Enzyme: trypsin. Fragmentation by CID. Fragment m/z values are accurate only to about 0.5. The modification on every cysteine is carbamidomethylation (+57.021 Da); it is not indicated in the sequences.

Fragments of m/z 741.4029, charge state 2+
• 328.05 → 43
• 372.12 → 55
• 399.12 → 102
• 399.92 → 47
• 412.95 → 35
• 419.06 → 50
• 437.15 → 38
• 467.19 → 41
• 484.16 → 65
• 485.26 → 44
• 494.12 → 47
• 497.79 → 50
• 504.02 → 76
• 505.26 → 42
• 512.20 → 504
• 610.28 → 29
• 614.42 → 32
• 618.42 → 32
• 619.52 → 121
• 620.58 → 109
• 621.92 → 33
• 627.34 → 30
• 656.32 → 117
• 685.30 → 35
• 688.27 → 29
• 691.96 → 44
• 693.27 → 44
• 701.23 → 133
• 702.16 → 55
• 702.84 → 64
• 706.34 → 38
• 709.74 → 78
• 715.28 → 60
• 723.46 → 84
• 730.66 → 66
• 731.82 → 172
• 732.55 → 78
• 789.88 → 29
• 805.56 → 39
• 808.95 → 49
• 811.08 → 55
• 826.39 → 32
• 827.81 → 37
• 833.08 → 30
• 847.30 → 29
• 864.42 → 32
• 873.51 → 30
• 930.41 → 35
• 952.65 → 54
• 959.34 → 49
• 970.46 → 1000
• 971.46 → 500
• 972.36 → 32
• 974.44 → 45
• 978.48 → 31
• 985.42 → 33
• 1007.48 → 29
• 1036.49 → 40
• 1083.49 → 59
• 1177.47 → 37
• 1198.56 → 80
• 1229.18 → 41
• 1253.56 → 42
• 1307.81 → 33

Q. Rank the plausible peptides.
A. VALDIPTATYYVR, 99%

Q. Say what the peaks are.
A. 970.46 (y8+), 512.20 (b5+), 971.46 (y8+ M+1), 701.23 (y5+), 656.32 (y11++), 399.12 (b4+), 1198.56 (y10+), 484.16 (a5+), 1083.49 (y9+), 702.16 (y5+ M+1), 494.12 (b5-H2O+), 437.15 (y3+), 864.42 (b9-H2O+), 873.51 (y7+)

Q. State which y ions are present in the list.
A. y3, y5, y7, y8, y9, y10 and y11.

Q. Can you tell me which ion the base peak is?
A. What appears at m/z 970.46 is y8+, namely the last 8 residues (PTATYYVR), charge 1+.